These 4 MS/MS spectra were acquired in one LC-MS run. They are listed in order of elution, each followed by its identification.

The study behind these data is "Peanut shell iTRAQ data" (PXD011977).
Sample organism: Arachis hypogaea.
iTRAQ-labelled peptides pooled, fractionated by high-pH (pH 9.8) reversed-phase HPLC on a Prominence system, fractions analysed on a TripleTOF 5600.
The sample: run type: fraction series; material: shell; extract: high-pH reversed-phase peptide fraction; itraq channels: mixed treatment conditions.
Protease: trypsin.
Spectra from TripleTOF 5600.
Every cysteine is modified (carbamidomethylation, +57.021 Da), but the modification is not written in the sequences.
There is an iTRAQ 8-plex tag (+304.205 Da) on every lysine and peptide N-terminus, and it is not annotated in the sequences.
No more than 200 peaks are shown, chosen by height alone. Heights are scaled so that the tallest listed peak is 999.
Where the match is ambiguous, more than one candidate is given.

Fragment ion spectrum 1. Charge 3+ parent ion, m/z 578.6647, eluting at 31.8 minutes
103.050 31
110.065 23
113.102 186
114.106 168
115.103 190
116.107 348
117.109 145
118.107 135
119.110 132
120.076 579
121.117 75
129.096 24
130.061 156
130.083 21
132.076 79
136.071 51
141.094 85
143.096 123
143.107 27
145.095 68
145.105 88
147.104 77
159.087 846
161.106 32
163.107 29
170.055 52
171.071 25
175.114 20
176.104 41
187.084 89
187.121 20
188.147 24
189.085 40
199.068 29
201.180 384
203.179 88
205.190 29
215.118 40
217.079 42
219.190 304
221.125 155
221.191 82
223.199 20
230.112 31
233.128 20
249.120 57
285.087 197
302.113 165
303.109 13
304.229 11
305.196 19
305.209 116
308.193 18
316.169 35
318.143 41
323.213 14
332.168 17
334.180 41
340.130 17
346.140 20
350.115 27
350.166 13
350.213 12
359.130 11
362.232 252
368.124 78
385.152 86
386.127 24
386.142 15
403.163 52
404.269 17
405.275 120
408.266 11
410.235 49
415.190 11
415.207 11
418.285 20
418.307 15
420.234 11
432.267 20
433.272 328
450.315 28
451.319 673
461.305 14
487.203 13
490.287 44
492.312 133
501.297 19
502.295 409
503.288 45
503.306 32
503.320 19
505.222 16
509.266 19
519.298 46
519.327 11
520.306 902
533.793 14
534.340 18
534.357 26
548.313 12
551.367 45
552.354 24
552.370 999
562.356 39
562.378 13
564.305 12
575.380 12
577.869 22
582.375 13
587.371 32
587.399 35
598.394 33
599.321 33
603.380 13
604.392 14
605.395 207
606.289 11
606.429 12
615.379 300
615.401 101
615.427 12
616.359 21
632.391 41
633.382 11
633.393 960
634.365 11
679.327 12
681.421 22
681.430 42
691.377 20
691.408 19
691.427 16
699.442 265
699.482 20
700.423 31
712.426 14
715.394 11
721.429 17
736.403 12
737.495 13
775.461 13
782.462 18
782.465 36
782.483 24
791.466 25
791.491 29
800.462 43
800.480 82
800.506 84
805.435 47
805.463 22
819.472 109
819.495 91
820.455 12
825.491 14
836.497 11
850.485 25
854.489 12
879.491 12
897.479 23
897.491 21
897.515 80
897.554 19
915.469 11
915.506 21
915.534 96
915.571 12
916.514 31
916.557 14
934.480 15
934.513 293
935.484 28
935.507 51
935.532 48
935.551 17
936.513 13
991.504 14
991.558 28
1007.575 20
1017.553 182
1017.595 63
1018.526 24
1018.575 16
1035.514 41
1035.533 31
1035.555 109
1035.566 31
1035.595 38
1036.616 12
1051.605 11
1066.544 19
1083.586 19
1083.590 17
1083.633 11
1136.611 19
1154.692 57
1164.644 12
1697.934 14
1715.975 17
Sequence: GASIWDTFTK (99%)
Observed mass: 1732.972 Da
What each peak is:
- y1, 451.319
- y2, 552.370
- y3, 699.442
- y4, 800.480
- y5, 915.506
- b1, 362.232
- b2, 433.272
- b3, 520.306
- b4, 633.393
- b5, 819.472
- b6, 934.513
- b7, 1035.533
- y2-H2O, 534.357
- y3-H2O, 681.430
- y4-H2O, 782.465
- y5-H2O, 897.515
- y6-H2O, 1083.586
- y7-NH3^2, 599.321
- b3-H2O, 502.295
- b4-H2O, 615.379
- b7-H2O, 1017.553
- a2, 405.275
- a3, 492.312
- a4, 605.395
- internal WD, 302.113
- internal WDT-H2O, 385.152
- internal WDT, 403.163
- tag reporter, 113.102
- tag reporter, 114.106
- tag reporter, 115.103
- tag reporter, 116.107
- tag reporter, 117.109
- tag reporter, 118.107
- tag reporter, 119.110
- tag reporter, 121.117

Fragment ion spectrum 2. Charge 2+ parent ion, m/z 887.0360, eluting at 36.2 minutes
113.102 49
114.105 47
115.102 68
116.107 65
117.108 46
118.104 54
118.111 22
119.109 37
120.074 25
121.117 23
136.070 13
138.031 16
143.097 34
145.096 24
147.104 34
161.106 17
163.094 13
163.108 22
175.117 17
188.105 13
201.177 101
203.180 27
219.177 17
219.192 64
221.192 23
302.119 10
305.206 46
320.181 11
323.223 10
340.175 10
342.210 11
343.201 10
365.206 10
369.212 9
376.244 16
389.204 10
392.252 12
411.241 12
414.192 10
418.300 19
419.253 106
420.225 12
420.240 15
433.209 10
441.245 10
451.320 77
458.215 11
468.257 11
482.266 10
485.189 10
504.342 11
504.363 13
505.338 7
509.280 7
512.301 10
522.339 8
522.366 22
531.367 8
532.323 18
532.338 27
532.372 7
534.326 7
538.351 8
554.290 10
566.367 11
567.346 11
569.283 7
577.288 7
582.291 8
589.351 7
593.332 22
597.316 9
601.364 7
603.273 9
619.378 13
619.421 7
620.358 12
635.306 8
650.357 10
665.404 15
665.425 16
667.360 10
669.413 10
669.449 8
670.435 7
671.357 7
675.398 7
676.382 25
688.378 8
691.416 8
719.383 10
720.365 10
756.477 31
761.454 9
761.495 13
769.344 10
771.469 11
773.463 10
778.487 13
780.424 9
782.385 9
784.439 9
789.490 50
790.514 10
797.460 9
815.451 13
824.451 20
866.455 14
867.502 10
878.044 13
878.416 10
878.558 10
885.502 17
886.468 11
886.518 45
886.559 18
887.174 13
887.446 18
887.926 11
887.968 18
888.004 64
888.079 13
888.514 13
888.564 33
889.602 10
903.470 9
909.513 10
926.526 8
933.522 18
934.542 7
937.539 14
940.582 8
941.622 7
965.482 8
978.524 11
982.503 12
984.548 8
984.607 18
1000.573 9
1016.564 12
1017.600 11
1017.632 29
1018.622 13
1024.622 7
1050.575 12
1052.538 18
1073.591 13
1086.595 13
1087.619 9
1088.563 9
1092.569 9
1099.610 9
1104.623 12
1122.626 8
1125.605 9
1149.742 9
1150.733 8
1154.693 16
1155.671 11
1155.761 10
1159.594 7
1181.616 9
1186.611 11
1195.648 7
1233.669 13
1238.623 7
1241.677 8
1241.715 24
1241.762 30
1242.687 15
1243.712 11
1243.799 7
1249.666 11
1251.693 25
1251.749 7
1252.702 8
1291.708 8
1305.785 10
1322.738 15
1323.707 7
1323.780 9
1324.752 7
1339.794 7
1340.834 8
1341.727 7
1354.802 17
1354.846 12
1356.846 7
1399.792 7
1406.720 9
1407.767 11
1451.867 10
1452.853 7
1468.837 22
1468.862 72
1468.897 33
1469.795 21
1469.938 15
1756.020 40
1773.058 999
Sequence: NISGLVESFAK (99%)
Observed mass: 1772.057 Da
What each peak is:
- y1, 451.320
- y2, 522.366
- y4, 756.477
- y8, 1154.693
- y9, 1241.715
- y10, 1354.802
- b1, 419.253
- b2, 532.338
- b3, 619.378
- b4, 676.382
- b5, 789.490
- b7, 1017.600
- b8, 1104.623
- b9, 1251.693
- b10, 1322.738
- y2-NH3, 505.338
- y5-H2O, 867.502
- b3-H2O, 601.364
- b5-H2O, 771.469
- b7-NH3, 1000.573
- b8-H2O, 1086.595
- b8-NH3, 1087.619
- b9-H2O, 1233.669
- a2, 504.342
- prec, 1773.058
- tag reporter, 113.102
- tag reporter, 114.105
- tag reporter, 115.102
- tag reporter, 116.107
- tag reporter, 117.108
- tag reporter, 118.104
- tag reporter, 118.111
- tag reporter, 119.109
- tag reporter, 121.117
- b9+i, 1252.702

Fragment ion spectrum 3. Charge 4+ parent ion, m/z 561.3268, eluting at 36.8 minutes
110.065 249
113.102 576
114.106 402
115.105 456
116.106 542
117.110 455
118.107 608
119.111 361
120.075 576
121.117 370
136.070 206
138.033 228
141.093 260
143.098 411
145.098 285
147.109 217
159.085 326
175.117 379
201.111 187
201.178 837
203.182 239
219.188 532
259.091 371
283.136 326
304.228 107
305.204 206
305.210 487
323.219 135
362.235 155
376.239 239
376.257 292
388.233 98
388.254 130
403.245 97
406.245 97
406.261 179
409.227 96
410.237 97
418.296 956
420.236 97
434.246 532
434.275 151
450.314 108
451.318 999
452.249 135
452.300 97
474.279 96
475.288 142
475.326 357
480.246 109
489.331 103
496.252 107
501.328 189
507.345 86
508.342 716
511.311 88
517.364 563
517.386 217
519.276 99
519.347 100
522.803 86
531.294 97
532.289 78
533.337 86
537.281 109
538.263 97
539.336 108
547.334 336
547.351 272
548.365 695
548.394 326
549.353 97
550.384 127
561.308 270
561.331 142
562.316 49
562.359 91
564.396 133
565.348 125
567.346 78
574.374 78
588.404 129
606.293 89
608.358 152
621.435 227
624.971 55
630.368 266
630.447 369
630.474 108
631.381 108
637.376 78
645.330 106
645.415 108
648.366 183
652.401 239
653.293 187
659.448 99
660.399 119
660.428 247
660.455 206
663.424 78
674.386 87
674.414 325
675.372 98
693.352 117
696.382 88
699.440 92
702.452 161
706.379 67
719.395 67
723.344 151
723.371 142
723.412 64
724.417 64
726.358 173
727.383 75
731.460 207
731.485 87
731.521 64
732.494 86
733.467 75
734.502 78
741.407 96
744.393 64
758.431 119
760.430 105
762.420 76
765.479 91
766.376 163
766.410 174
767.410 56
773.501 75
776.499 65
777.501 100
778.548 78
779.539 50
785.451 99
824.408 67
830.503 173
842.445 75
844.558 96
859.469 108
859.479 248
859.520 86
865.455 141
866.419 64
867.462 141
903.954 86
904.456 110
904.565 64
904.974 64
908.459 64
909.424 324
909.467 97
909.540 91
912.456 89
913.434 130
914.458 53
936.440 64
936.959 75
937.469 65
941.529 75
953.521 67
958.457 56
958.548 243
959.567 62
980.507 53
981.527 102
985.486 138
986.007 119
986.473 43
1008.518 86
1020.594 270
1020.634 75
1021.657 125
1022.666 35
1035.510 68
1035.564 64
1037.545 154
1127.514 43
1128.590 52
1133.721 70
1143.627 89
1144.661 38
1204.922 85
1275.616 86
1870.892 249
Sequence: ELLAIASPGQVTQVQLDR (90%)
Observed mass: 2241.278 Da
What each peak is:
- y1, 175.117
- y4, 531.294
- y5, 630.368
- y6, 758.431
- y7, 859.469
- y8, 958.548
- y10, 1143.627
- b2, 547.334
- b3, 660.428
- b4, 731.460
- b5, 844.558
- y6-NH3, 741.407
- y7-NH3, 842.445
- y8-NH3, 941.529
- a1, 406.261
- a2, 519.347
- prec^4, 561.331
- tag reporter, 113.102
- tag reporter, 114.106
- tag reporter, 115.105
- tag reporter, 116.106
- tag reporter, 117.110
- tag reporter, 118.107
- tag reporter, 119.111
- tag reporter, 121.117

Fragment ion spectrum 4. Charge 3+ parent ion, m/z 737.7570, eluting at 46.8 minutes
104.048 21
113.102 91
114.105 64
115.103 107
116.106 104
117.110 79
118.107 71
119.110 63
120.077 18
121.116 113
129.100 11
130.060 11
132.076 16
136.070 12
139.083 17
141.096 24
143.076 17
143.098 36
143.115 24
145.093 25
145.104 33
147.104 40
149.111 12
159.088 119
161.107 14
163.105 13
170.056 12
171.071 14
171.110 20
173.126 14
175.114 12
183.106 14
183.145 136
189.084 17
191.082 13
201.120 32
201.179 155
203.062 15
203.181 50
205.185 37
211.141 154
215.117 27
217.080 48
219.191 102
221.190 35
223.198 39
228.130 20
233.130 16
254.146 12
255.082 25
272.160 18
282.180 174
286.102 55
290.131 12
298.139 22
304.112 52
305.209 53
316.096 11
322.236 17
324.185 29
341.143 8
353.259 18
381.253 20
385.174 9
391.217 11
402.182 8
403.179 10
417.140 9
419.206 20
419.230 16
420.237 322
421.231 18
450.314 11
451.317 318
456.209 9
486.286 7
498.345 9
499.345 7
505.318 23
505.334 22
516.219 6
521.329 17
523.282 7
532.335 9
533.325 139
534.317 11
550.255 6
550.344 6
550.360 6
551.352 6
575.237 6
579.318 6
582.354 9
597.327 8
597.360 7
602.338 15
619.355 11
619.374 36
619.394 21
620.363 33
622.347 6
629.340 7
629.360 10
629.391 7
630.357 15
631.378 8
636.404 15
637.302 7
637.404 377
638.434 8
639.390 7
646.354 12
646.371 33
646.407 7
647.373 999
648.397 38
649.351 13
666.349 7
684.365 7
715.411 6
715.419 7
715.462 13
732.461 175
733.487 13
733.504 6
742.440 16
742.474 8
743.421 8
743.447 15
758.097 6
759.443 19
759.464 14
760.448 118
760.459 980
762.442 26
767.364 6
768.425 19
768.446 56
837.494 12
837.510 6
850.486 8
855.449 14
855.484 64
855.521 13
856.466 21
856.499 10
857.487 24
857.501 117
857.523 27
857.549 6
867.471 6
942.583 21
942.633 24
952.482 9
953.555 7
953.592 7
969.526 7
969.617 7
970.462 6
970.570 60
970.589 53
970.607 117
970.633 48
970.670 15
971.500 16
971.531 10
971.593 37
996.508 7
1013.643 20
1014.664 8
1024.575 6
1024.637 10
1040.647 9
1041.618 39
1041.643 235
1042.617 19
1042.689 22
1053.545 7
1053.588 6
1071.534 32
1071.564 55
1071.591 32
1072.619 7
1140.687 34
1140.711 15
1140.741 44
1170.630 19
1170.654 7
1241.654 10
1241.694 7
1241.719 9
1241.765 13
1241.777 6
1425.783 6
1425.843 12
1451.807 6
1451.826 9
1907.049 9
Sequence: DLNLPLAVTDSMWK (99%)
Observed mass: 2210.249 Da
What each peak is:
- y1, 451.317
- y2, 637.404
- y3, 768.446
- y4, 855.484
- y6, 1071.534
- y7, 1170.630
- y8, 1241.654
- y10, 1451.807
- b1, 420.237
- b2, 533.325
- b3, 647.373
- b4, 760.448
- b5, 857.501
- b6, 970.589
- b7, 1041.618
- b8, 1140.687
- b9, 1241.765
- y2-NH3, 620.363
- y4-H2O^2, 419.230
- y5-H2O, 952.482
- y6-H2O, 1053.545
- b3-H2O, 629.360
- b4-H2O, 742.440
- b4-NH3, 743.421
- b6-NH3, 953.555
- b11-H2O, 1425.783
- a2, 505.334
- a3, 619.374
- a4, 732.461
- internal TD, 217.080
- internal AVT, 272.160
- internal PLA, 282.180
- internal TDS-H2O, 286.102
- internal TDS, 304.112
- internal PLAV, 381.253
- internal PLAVTD, 597.327
- tag reporter, 113.102
- tag reporter, 114.105
- tag reporter, 115.103
- tag reporter, 116.106
- tag reporter, 117.110
- tag reporter, 118.107
- tag reporter, 119.110
- tag reporter, 121.116
- b4-H2O+i, 743.447
- b7+i, 1042.617